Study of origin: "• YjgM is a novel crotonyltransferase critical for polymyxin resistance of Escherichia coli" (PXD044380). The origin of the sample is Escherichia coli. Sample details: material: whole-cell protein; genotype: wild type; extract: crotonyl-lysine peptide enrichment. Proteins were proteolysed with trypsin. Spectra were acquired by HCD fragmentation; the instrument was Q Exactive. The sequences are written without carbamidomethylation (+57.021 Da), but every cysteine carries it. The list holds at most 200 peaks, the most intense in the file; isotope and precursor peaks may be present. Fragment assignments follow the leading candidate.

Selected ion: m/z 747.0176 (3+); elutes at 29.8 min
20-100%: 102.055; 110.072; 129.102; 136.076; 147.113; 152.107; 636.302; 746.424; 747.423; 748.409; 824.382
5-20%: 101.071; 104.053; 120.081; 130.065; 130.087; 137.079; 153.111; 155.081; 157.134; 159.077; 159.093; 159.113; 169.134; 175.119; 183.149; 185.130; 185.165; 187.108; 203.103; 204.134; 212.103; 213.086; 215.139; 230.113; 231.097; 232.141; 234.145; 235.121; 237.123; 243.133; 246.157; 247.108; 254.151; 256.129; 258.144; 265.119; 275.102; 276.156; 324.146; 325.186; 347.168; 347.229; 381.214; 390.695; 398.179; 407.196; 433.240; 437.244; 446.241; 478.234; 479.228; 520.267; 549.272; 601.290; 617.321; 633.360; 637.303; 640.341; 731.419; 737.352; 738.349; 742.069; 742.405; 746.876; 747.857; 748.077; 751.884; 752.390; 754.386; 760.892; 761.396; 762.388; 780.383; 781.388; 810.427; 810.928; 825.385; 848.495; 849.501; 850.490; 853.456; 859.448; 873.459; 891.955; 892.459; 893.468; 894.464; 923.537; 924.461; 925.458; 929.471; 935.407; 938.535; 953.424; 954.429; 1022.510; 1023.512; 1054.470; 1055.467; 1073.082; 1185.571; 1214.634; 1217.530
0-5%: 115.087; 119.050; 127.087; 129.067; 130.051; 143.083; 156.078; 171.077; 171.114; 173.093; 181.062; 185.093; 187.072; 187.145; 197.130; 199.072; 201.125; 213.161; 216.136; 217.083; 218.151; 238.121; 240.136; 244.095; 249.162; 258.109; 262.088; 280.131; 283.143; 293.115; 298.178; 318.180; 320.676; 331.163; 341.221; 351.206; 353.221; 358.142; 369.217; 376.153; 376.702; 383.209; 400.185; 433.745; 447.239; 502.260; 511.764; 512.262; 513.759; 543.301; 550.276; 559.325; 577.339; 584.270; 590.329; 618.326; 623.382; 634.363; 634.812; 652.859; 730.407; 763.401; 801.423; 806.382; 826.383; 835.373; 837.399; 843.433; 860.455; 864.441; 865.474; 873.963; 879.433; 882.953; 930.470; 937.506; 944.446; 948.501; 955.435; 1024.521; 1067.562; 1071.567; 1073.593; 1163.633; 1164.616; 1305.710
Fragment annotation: y1 147.113; y2 276.156; y3 407.196; y4 478.234; y5 549.272; y6 636.302; y7 737.352; y8 824.382; y9 953.424; y10 1054.470; y11 1217.530; b3 398.179; b5 780.383; b5++ 390.695; b6 893.468; b7 1022.510; b7++ 511.764; b8 1185.571; y1-H2O 129.102; y1-NH3 130.087; y2-H2O 258.144; y9-H2O 935.407; b9-H2O++ 634.812; a5 752.390; a6 865.474; SAA-H2O internal 212.103; SAA internal 230.113; TSAA internal 331.163; HWK[Crotonyl] internal 520.267; PHWK[Crotonyl] internal 617.321; PHWK[Crotonyl]I internal 730.407; PHWK[Crotonyl]IE internal 859.448; Imm-E 102.055; Imm-M 104.053; Imm-H 110.072; Imm-Y 136.076; Imm-W 159.093; Imm-Y isotope 137.079; b7++ isotope 512.262; y5 isotope 550.276; PHWK[Crotonyl] internal isotope 618.326; y6 isotope 637.303; y7 isotope 738.349; b5 isotope 781.388; y8 isotope 825.385; y8 2nd isotope 826.383; PHWK[Crotonyl]IE internal isotope 860.455; b6 isotope 894.464; y9 isotope 954.429; y9 2nd isotope 955.435; b7 isotope 1023.512; b7 2nd isotope 1024.521; y10 isotope 1055.467
Candidate peptides:
#1 YPHWK[Crotonyl]IEYTESTSAAMEK	0.99
Modified residues: crotonylation on K5
Monoisotopic mass: 2238.0303 Da
Error: +0.3 ppm
Explained intensity: 37%
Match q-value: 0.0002
From protein: Bifunctional chorismate mutase/prephenate dehydratase (pheA, P0A9J9)